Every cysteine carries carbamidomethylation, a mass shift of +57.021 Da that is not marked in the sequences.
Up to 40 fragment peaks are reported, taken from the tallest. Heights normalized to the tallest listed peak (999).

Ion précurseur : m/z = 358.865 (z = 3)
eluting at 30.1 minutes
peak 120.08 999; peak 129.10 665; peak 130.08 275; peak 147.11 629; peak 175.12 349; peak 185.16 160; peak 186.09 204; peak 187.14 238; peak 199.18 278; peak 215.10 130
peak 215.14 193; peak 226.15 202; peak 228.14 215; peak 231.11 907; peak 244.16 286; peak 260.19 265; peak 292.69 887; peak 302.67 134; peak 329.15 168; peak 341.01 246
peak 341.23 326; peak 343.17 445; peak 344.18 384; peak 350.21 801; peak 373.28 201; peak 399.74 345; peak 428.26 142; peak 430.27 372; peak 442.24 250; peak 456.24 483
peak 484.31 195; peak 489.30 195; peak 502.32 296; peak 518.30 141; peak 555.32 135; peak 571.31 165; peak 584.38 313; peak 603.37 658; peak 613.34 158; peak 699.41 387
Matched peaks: 147.11: y1+ +K | 260.19: y2+ +I | 373.28: y3+ +L | 187.14: y3++ | 244.16: y4++ +N | 584.38: y5+ +P | 292.69: y5++ | 699.41: y6+ +N[Deamidated] | 350.21: y6++ | 399.74: y7++ +V | 129.10: y1-H2O+ | 130.08: y1-NH3+ | 215.10: internal-VN[Deamidated] | 120.08: imm F
Proposed peptide: FEVN[Deamidated]PNLIK 98%
Modified residues: deamidation on N4
Elemental formula: C50H79N11O15
Explained intensity: 46%
Source protein: CTP synthase 2 (CTPS2, Q9NRF8)

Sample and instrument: In terms of species, the sample is from Homo sapiens. The protein sample was treated with trypsin for digestion. The fragments were produced by HCD.